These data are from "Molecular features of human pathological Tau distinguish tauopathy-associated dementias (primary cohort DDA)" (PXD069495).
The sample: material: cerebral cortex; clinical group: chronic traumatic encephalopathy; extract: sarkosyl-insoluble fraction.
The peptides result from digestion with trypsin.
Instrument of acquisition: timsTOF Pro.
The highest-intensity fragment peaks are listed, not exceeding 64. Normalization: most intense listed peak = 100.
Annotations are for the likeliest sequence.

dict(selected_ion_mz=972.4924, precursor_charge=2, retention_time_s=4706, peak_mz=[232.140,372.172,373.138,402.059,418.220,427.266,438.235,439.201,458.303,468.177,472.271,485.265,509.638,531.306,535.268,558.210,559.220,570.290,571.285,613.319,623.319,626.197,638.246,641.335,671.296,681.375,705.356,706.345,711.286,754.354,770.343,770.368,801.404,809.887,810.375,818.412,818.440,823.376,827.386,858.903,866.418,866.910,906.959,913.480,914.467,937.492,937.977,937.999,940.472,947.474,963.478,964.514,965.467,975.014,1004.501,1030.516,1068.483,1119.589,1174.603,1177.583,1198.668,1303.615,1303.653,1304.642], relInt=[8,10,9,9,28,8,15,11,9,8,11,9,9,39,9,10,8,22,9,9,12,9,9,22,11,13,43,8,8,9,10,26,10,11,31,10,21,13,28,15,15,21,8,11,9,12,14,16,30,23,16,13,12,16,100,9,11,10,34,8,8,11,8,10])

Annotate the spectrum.
y2 +GR 232.14
y3 +W 418.22
y4 +L 531.31
y5 +C(+71.04) 705.36
y6 +I 818.44
y7 +E 947.47
y8 +G 1004.50
y10 +GI 1174.60
y11 +E 1303.65
y15++ 866.42
b5 570.29
b6 +A 641.34
b7 +E 770.37
b8 +G 827.39
b9 +I 940.47
y6-NH3 801.40
b4-NH3 438.24
b6-H2O 623.32
b8-NH3 810.38
precursor-H2O++ 963.48
int DAEG 373.14

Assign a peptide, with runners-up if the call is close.
LVNQDAEGIGEIC(+71.04)LWGR, probability 99%

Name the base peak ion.
Peak m/z 1004.501 -> y8: the last 8 residues (GEICLWGR), charge 1+.